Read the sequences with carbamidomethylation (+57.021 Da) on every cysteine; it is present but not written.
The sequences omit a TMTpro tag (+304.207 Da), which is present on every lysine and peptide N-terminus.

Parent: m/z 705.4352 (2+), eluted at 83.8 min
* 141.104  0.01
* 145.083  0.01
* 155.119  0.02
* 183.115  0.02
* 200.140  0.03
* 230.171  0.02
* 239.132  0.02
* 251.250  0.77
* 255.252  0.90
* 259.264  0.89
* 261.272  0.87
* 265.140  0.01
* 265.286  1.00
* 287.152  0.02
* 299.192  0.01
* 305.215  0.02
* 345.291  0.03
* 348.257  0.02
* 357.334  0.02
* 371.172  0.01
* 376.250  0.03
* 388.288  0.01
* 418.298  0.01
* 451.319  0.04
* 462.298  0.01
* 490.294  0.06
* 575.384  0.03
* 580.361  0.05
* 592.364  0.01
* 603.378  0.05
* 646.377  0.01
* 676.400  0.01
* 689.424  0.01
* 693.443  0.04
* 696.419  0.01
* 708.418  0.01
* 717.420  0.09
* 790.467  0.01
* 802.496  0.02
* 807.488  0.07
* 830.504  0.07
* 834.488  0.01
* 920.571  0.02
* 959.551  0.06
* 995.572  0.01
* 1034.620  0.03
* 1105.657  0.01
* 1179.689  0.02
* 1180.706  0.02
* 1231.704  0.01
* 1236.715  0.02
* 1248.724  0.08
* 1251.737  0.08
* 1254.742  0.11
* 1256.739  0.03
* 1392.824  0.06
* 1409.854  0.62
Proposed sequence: ANLNLEK, 0.60 or ANINIEK, 0.30
The I/L forms fit the peaks equally well.
What each peak is under the best match: {"prec+": 1409.854, "b4+": 717.420, "y4+": 807.488, "b5+": 830.504, "b2+": 490.294, "b6+": 959.551, "y2+": 580.361, "b3+": 603.378, "y1+": 451.319, "y3+": 693.443, "a3+": 575.384, "y6+": 1034.620, "b1+": 376.250, "tag ion": 305.215, "y5+": 920.571, "a1+": 348.257, "a4+": 689.424, "y4-NH3+": 790.467, "a2+": 462.298}

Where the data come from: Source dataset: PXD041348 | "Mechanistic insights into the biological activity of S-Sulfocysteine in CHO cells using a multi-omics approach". The sample under study is from Cricetulus griseus. Experimental condition: run type: fraction series; strain: CHO-K1 GS; material: cells; extract: tryptic peptides, high pH reversed-phase fraction; fraction: fraction 3. The protease here was trypsin. Data were collected on timsTOF Pro.